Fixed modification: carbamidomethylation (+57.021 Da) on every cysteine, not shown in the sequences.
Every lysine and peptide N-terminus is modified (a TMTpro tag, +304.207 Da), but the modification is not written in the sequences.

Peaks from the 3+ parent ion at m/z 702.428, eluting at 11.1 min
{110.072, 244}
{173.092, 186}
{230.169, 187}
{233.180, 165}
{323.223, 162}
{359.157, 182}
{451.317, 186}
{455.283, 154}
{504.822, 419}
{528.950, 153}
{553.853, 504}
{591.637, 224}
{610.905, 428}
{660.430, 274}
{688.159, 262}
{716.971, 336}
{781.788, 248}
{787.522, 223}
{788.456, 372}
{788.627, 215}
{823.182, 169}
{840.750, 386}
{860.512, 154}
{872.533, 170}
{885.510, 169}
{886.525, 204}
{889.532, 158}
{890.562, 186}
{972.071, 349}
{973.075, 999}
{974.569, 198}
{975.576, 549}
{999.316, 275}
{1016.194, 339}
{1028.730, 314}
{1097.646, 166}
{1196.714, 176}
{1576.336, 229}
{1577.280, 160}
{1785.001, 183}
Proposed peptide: KGDVVIVLTGWRPG
Conf.: good, 85%
Lower-ranked matches: something unlisted [speculative, 15%]
Modifications: only the fixed ones | Source protein: Pyruvate kinase PKM (PKM, P14618) | Measured neutral mass: 2104.262 Da | Termini: one end was not made by the enzyme | Order not fixed by the main ion series: K1-D3, V5-V7, T9-R12, P13-G14
Interpreted peaks:
{110.072, 244} <?>
{173.092, 186} <y(2)>
{230.169, 187} <?>
{233.180, 165} <?>
{323.223, 162} <?>
{359.157, 182} <?>
{451.317, 186} <?>
{455.283, 154} <b(3)(2+)>
{504.822, 419} <b(4)(2+)>
{528.950, 153} <?>
{553.853, 504} <?>
{591.637, 224} <?>
{610.905, 428} <?>
{660.430, 274} <b(7)(2+)>
{688.159, 262} <?>
{716.971, 336} <b(8)(2+)>
{781.788, 248} <?>
{787.522, 223} <?>
{788.456, 372} <?>
{788.627, 215} <?>
{823.182, 169} <?>
{840.750, 386} <?>
{860.512, 154} <?>
{872.533, 170} <?>
{885.510, 169} <?>
{886.525, 204} <?>
{889.532, 158} <?>
{890.562, 186} <?>
{972.071, 349} <?>
{973.075, 999} <?>
{974.569, 198} <?>
{975.576, 549} <?>
{999.316, 275} <?>
{1016.194, 339} <?>
{1028.730, 314} <?>
{1097.646, 166} <y(10)>
{1196.714, 176} <y(11)>
{1576.336, 229} <?>
{1577.280, 160} <?>
{1785.001, 183} <?>

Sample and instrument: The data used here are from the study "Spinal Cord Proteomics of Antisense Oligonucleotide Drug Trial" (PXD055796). The sample derives from Homo sapiens. Sample conditions: run type: fraction series; material: spinal cord tissue; extract: high-pH reversed-phase peptide fraction; fraction: 43. Proteins were proteolysed with trypsin. Tandem mass spectra were obtained on Orbitrap Astral by means of HCD fragmentation.